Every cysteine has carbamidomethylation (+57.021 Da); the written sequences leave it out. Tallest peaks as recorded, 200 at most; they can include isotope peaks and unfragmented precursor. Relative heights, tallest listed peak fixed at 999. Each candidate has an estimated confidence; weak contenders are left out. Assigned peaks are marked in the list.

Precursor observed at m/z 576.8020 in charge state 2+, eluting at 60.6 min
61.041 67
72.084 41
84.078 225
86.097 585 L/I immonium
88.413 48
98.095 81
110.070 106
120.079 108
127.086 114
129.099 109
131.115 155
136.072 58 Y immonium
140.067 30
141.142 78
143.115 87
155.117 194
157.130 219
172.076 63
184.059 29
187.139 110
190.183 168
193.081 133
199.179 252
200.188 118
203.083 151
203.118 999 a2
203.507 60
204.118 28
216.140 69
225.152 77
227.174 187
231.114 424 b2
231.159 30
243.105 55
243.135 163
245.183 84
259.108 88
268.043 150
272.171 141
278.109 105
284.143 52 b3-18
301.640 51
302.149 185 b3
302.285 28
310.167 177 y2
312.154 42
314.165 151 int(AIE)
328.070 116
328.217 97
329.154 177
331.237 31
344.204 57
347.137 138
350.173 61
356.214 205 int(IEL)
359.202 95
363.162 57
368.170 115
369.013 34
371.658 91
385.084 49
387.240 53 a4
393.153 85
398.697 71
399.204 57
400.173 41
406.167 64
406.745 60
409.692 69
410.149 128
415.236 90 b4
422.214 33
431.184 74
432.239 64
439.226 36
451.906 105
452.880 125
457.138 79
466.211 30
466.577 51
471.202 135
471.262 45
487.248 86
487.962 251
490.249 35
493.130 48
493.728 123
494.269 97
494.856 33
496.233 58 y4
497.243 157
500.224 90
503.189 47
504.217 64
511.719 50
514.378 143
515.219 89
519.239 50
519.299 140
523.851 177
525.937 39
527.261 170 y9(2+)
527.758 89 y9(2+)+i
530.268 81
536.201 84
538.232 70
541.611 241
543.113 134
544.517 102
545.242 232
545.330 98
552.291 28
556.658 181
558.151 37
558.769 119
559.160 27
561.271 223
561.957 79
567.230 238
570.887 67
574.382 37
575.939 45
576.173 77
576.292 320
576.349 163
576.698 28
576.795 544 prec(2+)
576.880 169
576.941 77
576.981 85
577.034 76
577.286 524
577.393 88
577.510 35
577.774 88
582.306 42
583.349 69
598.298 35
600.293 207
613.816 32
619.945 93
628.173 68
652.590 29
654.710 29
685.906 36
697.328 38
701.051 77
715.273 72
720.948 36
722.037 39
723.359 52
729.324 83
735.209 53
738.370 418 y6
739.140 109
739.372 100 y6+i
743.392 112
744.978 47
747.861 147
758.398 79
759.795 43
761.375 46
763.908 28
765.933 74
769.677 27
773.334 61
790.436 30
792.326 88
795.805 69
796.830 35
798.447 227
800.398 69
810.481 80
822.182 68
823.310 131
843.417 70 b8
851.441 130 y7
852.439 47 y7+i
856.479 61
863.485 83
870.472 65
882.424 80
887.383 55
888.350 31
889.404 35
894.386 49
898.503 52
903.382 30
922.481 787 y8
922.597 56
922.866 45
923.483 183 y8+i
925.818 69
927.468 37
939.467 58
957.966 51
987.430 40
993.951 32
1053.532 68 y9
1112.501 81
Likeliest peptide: VMAIELGEYK
Confidence in the match: very high, 99%
Modified residues: none | Precursor mass error: -0.2 ppm | Bond coverage: 6 of 9 | Protein match: 3-oxoacyl-[acyl-carrier-protein] reductase FabG (L484_014679, W9SM73) | Precursor neutral mass: 1151.589 Da | Residues whose order the peaks leave open: E5-L6, G7-E8, Y9-K10

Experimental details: Biological source: Morus alba. Recorded for this sample: material: suspension culture cells; extract: total protein, phenol extraction, tryptic digest. Digested with trypsin. Mass spectrometer: 6550 iFunnel Q-TOF LC/MS. Fragmentation method: CID.